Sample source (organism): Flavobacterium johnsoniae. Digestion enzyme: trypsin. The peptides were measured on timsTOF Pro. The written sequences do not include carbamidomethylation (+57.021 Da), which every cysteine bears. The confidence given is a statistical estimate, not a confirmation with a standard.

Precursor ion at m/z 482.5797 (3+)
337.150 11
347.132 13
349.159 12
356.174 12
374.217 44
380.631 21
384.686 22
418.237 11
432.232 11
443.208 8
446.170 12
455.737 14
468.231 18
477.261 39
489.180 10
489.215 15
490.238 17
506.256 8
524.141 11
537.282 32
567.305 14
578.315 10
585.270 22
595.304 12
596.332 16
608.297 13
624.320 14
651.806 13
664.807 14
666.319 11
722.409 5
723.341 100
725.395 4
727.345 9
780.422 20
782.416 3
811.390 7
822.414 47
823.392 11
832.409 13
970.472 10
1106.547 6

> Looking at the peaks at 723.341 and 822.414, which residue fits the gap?
For a gap of 99.073, the match is valine (V), with residue mass 99.068.

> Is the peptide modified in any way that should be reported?
No, nothing to report.

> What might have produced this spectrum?
1. KPNHFVGEYAQR, probability 99%

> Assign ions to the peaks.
{"y3": 374.217, "b4": 477.261, "y4": 537.282, "internal-PNHFV": 595.304, "a5": 596.332, "b5": 624.320, "y5": 666.319, "y6": 723.341, "b7": 780.422, "y7": 822.414, "y9": 1106.547}

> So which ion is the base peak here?
m/z: 723.341 | Ion: y6 | Description: the last 6 residues (GEYAQR), charge 1+

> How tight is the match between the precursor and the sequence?
Calc. m/z 482.5810, error -2.7 ppm.

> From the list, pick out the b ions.
b4, b5 and b7.

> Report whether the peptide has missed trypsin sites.
Count: 0.